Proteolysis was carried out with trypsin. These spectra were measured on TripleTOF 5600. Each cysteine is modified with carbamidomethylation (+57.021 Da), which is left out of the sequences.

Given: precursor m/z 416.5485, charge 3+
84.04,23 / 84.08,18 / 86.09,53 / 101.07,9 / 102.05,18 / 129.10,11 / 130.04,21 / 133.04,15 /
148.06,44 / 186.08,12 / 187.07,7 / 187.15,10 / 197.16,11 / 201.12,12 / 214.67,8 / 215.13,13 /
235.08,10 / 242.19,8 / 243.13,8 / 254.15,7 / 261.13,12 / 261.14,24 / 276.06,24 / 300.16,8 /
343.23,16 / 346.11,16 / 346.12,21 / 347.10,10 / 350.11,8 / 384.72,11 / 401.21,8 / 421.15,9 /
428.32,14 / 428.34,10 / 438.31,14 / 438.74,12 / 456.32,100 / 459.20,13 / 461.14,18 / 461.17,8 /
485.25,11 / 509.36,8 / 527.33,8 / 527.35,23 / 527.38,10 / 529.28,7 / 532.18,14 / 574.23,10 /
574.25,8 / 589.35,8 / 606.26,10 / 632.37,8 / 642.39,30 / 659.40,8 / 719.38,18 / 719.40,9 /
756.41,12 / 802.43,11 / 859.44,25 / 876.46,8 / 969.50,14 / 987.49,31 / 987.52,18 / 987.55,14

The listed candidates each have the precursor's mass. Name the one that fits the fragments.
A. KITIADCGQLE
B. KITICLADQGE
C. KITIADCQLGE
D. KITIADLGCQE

A, sequence KITIADCGQLE. Ion types: b and y; matched: 9 for A, 3 for B, 6 for C and 6 for D.

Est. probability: 0.99
Fragment matches: 456.32 b4 | 987.49 b9 | 642.39 b6 | 859.44 b8 | 261.14 y2 | 527.35 b5 | 343.23 b3 | 428.32 a4 | 969.50 b9-H2O | 438.31 b4-H2O | 459.20 int. CGQL | 485.25 b9-H2O²⁺ | 347.10 int. ADC | 606.26 y5 | 243.13 y2-H2O | 242.19 b2 | 401.21 int. TIAD